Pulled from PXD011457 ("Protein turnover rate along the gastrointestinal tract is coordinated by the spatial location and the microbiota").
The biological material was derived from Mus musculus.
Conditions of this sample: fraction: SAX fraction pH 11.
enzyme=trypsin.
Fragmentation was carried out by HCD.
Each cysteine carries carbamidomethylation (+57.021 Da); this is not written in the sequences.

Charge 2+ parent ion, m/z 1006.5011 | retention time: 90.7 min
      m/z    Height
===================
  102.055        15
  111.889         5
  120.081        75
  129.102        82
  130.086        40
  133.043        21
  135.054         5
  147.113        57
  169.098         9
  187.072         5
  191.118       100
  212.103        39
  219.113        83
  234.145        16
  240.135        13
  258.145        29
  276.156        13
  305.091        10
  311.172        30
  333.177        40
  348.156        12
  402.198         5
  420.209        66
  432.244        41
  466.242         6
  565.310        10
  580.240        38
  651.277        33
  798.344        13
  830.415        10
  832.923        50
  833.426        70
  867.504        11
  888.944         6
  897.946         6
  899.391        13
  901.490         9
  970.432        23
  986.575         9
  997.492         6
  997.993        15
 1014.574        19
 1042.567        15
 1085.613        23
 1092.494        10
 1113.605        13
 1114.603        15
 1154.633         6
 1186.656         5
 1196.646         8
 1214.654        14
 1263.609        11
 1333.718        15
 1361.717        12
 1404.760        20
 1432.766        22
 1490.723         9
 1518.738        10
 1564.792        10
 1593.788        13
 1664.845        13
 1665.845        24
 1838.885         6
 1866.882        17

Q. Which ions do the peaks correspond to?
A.
191.118  a2
219.113  b2
129.102  y1-H2O
120.081  Imm-F
833.426  y16^2+ isotope
420.209  y4
147.113  y1
832.923  y16^2+
333.177  y3
130.086  y1-NH3
580.240  y5
651.277  y6
258.145  y2-H2O
1665.845  y16 isotope
970.432  y9
1085.613  a11
1432.766  b14
133.043  Imm-C(cam)
1404.760  a14
1014.574  a10
997.993  precursor-NH3^2+
1042.567  b10
1333.718  a13
102.055  Imm-E
1114.603  b11 isotope
1214.654  b12
1664.845  y16
899.391  y8
1113.605  b11
798.344  y7
276.156  y2
1361.717  b13
348.156  b3
305.091  int CSG
830.415  b8
169.098  int PA
1196.646  b12-H2O
997.492  precursor-H2O^2+
402.198  y4-H2O
1186.656  a12
187.072  int GE

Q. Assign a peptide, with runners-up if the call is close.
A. AFEPATGRVIATFACSGEK
ID confidence: secure
Other possibilities: none close

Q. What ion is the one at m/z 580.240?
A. m/z 580.240 is y5: the last 5 residues (CSGEK), charge 1+.

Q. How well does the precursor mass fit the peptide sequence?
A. Calculation gives m/z 1006.4989, hence an error of +2.2 ppm.

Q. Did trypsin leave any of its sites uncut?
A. 1, namely after R8.

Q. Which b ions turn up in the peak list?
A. b2, b3, b8, b10, b11, b12, b13 and b14.